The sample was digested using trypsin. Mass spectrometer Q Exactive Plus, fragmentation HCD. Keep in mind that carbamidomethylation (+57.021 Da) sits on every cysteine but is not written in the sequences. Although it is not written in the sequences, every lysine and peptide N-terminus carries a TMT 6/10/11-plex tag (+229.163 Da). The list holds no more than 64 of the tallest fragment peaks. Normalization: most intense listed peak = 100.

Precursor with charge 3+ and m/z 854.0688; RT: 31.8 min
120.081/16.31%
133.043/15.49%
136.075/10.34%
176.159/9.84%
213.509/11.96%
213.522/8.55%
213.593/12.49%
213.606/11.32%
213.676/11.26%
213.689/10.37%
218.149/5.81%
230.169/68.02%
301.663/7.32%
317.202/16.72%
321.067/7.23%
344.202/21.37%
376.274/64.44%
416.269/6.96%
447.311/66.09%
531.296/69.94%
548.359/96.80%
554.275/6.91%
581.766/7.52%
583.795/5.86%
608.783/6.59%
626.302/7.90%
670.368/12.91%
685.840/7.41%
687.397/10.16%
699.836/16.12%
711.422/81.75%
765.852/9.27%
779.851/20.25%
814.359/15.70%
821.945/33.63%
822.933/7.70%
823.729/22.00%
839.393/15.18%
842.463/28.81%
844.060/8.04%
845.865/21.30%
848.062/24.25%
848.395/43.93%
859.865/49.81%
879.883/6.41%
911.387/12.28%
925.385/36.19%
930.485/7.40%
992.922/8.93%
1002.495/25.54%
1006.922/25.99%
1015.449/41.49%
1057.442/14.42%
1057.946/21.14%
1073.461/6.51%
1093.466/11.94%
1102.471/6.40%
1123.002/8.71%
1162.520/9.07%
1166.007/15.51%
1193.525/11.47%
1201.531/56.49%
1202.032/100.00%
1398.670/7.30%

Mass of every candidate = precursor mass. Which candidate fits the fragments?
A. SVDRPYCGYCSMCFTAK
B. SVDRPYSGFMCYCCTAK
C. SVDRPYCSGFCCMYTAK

Option: C; peptide: SVDRPYCSGFCCMYTAK. The number of matched b and y ions is 12 for A, 11 for B and 23 for C.

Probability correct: 0.99
Interpreted peaks: 376.27 [y1], 447.31 [y2], 548.36 [y3], 711.42 [y4], 842.46 [y5], 1002.50 [y6], 1162.52 [y7], 581.77 [y7++], 1015.45 [y14++], 317.20 [b1], 416.27 [b2], 531.30 [b3], 687.40 [b4], 344.20 [b4++], 554.28 [b7++], 626.30 [b9++], 1398.67 [b10], 699.84 [b10++], 779.85 [b11++], 859.87 [b12++], 925.39 [b13++], 1006.92 [b14++], 1057.44 [b15++], 670.37 [b4-NH3], 930.49 [b6-NH3], 848.06 [parent-H2O+++], 848.40 [parent-NH3+++], 321.07 [internal-CC], 120.08 [Imm-F], 133.04 [Imm-C(cam)], 136.08 [Imm-Y], 230.17 [intact tag], 1057.95 [b15++ M+1]